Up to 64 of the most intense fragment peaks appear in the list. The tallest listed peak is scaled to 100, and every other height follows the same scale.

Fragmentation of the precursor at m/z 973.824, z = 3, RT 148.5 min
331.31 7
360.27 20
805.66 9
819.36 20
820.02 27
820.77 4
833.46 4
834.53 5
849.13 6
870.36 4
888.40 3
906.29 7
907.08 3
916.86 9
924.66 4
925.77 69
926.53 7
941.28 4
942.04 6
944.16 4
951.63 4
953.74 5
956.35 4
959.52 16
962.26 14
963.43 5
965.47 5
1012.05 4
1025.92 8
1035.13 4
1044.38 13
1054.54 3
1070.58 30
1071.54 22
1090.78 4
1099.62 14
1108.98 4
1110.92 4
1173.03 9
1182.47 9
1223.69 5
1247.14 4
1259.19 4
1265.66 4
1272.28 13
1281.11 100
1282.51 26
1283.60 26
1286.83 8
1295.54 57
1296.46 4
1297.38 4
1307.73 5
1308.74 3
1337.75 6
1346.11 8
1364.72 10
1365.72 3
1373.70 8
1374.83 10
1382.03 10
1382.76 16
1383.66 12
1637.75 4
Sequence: (+229.16)-TPEFEEFNGK(+229.16)PDSLFFTDGQR
Match confidence: high, 99%
Elemental formula: C127[13C]8H197N29[15N]2O41; Theoretical neutral mass: 2918.4492 Da; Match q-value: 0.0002; Organism: Mus musculus
Interpreted peaks: 1281.11 -> b(18)++; 925.77 -> b(12)++; 1295.54 -> y(20)++; 1070.58 -> y(9); 1282.51 -> y(11); 1283.60 -> y(11) 13C; 1071.54 -> y(9) 13C; 819.36 -> b(10)++; 360.27 -> y(3); 962.26 -> b(6); 1044.38 -> y(16)++; 916.86 -> b(12)-H2O++ or b(12)-NH3++; 1182.47 -> y(18)++; 1173.03 -> b(16)++ or y(18)-H2O++; 1025.92 -> b(14)++; 906.29 -> y(14)++; 331.31 -> b(1); 849.13 -> y(13)++; 963.43 -> b(6) 13C; 1223.69 -> b(8); 965.47 -> y(8)-H2O; 870.36 -> y(7); 833.46 -> b(5); 1035.13 -> y(16)-H2O++; 1637.75 -> b(10)

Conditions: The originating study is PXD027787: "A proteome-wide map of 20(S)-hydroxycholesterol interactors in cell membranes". The sample material stems from Mus musculus. The sample: strain: NIH3T3; material: cell lysate; extract: biotinylated 20(S)-hydroxycholesterol probe pulldown; method: TMT6plex labelling, real-time search. The digesting enzyme was trypsin. Precursors were fragmented using CID. Expect fragment mass errors of up to 0.5 m/z.